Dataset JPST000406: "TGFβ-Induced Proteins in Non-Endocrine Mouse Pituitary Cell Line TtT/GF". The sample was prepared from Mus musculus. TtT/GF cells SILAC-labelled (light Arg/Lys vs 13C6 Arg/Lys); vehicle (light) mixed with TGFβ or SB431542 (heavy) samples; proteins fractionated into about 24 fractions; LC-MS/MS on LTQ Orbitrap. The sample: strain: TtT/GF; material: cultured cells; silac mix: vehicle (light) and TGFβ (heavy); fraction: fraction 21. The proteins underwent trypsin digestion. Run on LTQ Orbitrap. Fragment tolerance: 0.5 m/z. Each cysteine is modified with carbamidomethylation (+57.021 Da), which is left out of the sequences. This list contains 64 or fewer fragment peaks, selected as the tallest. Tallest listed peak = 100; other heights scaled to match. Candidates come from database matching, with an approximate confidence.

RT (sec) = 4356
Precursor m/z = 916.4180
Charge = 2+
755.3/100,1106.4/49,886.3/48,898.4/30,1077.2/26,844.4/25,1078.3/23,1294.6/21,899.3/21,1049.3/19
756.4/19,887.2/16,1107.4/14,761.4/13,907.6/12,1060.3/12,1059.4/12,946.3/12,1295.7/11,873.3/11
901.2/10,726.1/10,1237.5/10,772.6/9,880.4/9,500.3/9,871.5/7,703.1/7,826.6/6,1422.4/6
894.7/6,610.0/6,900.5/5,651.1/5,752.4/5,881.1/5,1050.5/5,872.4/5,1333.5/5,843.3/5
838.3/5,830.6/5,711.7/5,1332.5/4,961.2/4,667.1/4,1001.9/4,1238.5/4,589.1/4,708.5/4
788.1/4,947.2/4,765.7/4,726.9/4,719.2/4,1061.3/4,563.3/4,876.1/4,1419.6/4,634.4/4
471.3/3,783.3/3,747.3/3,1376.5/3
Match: YFVQGMGYMPSASMTR[Label:13C(6)]
P(correct): 99%
Formula: C74[13C]6H120N20O23S3; Error: +0.9 ppm; Bonds covered: 10 of 15; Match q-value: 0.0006; From protein: Protein NDRG1 (Ndrg1, Q62433); Location: 307-322; Taxon: Mus musculus; Observed mass: 1830.821 Da
Assignments:
500.3 → y4
755.3 → y7
886.3 → y8
1049.3 → y9
1106.4 → y10
1237.5 → y11
1294.6 → y12
711.7 → y13++
761.4 → y14++
726.1 → b6
783.3 → b7
946.3 → b8
1077.2 → b9
1332.5 → b12
1419.6 → b13
1059.4 → b9-H2O
1060.3 → b9-NH3
907.6 → p-H2O++
756.4 → y7 iso1
887.2 → y8 iso1
947.2 → b8 iso1
1050.5 → y9 iso1
1061.3 → b9-NH3 iso1
1107.4 → y10 iso1
1238.5 → y11 iso1
1295.7 → y12 iso1